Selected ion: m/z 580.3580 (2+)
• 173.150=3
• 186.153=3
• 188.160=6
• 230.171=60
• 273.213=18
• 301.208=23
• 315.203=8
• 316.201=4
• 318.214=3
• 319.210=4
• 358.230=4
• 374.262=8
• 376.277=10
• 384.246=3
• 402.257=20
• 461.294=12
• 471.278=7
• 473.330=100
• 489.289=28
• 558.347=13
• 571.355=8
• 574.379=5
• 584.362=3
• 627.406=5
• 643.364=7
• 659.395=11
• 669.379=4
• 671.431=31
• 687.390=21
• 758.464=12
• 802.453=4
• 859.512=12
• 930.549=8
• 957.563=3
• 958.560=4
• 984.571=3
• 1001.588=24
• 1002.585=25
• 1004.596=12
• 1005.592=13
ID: (tmt)-ATSPTPK(tmt) - 99%
Modified residues: a TMT 6/10/11-plex tag on the N-terminus and a TMT 6/10/11-plex tag on K7
Elemental formula: C46[13C]8H92N10[15N]2O15
Monoisotopic mass: 1158.7014 Da
Precursor error: +0.0 ppm
Matched intensity: 71%
Bonds covered: 6 of 6
Order not fixed by the main ion series: none
Fragment matches: 473.330 y2 | 230.171 intact tag | 671.431 y4 | 489.289 b3 | 301.208 b1 | 687.390 b5 | 402.257 b2 | 273.213 a1 | 859.512 y6 | 461.294 a3 | 758.464 y5 | 659.395 a5 | 376.277 y1 | 374.262 a2 | 571.355 precursor-18^2 | 471.278 b3-18 | 574.379 y3 | 669.379 b5-18 | 384.246 b2-18

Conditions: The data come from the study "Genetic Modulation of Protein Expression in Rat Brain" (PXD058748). Species sampled: Rattus norvegicus. Recorded for this sample: material: whole brain. Proteins were digested with trypsin. MS/MS on Orbitrap Fusion, fragmentation by HCD.